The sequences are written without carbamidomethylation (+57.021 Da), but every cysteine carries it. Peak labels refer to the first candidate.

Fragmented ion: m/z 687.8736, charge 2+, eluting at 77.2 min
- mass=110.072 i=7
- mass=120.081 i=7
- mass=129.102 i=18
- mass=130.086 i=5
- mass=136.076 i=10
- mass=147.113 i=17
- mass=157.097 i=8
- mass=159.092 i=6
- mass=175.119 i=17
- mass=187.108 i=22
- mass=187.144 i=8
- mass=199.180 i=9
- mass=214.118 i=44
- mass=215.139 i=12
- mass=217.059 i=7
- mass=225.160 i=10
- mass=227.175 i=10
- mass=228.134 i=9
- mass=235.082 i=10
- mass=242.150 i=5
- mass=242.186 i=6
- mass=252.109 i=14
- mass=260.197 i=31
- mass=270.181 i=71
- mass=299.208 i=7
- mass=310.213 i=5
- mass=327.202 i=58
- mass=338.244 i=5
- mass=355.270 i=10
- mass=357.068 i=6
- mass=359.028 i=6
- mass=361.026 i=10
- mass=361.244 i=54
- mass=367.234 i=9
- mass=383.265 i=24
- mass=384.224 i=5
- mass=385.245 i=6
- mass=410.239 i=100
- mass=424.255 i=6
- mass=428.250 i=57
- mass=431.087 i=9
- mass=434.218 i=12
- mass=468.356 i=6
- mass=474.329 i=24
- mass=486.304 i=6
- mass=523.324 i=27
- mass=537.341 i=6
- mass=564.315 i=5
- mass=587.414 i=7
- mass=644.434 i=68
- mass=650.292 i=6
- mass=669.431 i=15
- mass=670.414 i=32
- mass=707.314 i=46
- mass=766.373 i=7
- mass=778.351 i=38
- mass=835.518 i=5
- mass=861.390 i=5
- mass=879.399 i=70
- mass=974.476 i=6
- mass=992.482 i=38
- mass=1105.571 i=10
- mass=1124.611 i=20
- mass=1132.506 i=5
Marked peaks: {"y1 +R": 175.119, "y3 +CV": 434.218, "y5 +TD": 650.292, "y6 +G": 707.314, "y7 +A": 778.351, "y8 +T": 879.399, "y9 +L": 992.482, "y10 +L": 1105.571, "b2 +GV": 157.097, "b3 +L": 270.181, "b4 +L": 383.265, "y8-H2O": 861.390, "y9-H2O": 974.476, "a2": 129.102, "a3": 242.186, "a4": 355.270}
Rank 1: GVLLLTAGTDCVR
Estimated confidence: confident
Modified residues: only the fixed ones
Calculated mass: 1373.7337 Da
Error: -0.8 ppm
Explained intensity: 32%
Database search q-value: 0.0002
Protein match: Acetylornithine aminotransferase (A0A0F7STN9)
Residues: 445-457
Neutral mass: 1373.733 Da
Residues the ladder does not order: G1-V2, T9-D10, C11-V12

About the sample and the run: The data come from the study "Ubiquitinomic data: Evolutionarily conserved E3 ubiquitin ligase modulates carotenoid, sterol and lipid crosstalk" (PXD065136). Sample origin: Phaffia rhodozyma. Conditions of this sample: strain: CBS 6938; genotype: wild type; material: cells; time: 12 h culture; extract: K-ε-GG ubiquitin remnant peptide enrichment. The protease used was trypsin. How were the spectra acquired? On Q Exactive HF-X, using HCD.